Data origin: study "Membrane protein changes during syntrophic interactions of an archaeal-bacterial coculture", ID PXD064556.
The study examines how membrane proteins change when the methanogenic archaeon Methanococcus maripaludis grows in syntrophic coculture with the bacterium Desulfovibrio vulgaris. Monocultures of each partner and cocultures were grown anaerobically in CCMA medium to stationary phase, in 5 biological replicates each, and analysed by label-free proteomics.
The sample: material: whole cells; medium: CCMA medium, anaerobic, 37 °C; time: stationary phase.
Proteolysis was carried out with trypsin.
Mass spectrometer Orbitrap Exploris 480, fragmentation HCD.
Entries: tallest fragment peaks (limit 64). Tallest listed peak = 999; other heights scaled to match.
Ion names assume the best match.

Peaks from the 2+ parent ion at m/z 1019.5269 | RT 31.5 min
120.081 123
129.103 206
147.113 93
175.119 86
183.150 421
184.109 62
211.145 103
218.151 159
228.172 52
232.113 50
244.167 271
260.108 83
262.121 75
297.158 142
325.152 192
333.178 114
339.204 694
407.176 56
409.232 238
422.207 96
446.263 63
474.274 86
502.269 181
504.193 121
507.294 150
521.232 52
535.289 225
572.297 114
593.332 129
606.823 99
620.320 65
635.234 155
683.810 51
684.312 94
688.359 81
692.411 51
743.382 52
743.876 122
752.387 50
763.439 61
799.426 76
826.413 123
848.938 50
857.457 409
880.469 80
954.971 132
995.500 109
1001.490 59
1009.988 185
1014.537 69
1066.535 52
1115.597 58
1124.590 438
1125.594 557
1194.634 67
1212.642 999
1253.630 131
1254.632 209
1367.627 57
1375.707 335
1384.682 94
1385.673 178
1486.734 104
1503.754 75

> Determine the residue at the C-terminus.
K, that is, lysine.

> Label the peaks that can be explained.
147.113 y1, 218.151 y2, 333.178 y3, 446.263 y4, 593.332 y5, 763.439 y7, 1014.537 y10, 1115.597 y11, 1212.642 y12, 606.823 y12++, 1375.707 y13, 688.359 y13++, 1503.754 y14, 752.387 y14++, 857.457 y16++, 325.152 b4, 422.207 b5, 535.289 b6, 826.413 b8, 129.103 y1-H2O, 1194.634 y12-H2O, 1486.734 y14-NH3, 743.382 y14-H2O++, 743.876 y14-NH3++, 848.938 y16-NH3++, 297.158 a4, 507.294 a6, 183.150 PI-CO internal, 211.145 PI internal, 339.204 PIQ internal, 502.269 PIQY internal, 120.081 imm. F

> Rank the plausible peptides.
{"(pyro)-QGGVPIQYPTGGHAVFIDAK": "confident"}
Apparently also in the isolation window: QMFNMMEPEVQVYPHR (2+, m/z 1018.47): 175.119 y1, 260.108 b2, 407.176 b3, 409.232 y3, 572.297 y4, 799.426 y6, 1124.590 y9, 1253.630 y10, 1384.682 y11